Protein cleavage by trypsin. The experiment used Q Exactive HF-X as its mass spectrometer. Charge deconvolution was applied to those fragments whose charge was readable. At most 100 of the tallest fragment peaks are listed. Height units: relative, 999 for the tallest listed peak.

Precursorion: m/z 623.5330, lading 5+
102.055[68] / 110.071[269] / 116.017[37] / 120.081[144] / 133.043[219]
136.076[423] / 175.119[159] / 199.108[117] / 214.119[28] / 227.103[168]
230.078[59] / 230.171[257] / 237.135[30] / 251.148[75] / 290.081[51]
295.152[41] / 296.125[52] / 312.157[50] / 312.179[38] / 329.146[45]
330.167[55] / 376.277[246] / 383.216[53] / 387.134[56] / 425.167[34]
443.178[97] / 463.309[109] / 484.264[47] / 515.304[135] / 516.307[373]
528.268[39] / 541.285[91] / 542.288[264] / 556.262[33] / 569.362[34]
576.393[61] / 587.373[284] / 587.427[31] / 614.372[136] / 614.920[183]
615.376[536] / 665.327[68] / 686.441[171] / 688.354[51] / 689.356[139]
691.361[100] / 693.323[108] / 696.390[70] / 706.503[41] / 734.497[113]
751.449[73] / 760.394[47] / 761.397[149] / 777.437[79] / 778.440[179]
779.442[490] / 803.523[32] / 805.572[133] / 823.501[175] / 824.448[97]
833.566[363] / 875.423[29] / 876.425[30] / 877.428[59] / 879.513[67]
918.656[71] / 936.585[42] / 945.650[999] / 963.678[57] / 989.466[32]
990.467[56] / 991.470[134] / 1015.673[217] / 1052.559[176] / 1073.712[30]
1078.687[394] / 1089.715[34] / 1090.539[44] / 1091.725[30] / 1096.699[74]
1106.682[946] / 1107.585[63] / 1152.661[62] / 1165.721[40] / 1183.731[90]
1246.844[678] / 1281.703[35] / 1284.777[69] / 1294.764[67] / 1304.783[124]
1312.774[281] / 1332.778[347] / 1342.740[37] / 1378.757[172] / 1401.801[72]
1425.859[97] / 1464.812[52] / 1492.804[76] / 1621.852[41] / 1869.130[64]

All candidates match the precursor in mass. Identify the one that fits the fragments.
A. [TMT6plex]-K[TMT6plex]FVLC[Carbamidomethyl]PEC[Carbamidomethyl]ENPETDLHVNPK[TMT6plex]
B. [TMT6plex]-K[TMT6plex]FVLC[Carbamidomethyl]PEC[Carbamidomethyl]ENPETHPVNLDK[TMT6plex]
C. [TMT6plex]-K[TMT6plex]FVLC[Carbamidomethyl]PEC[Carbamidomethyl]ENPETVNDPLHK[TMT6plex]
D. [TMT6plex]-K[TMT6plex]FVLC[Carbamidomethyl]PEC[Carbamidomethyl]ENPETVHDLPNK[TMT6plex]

A ([TMT6plex]-K[TMT6plex]FVLC[Carbamidomethyl]PEC[Carbamidomethyl]ENPETDLHVNPK[TMT6plex]).

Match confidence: confident
Fragment matches: 376.28 is y1, 587.37 is y3, 686.44 is y4, 823.50 is y5, 936.59 is y6, 1152.66 is y8, 1281.70 is y9, 1378.76 is y10, 541.29 is y12 3+, 587.43 is b1, 734.50 is b2, 833.57 is b3, 1106.68 is b5, 1332.78 is b7, 1492.80 is b8, 1621.85 is b9, 569.36 is y3-H2O, 706.50 is a2, 805.57 is a3, 1078.69 is a5, 1304.78 is a7, 1464.81 is a8, 312.16 is TDL-H2O internal, 330.17 is TDL internal, 387.13 is C[Carbamidomethyl]PE internal, 443.18 is PETD internal, 556.26 is PETDL internal, 693.32 is PETDLH internal, 102.06 is Imm-E, 110.07 is Imm-H, 120.08 is Imm-F, 133.04 is Imm-C(cam), 230.17 is tag ion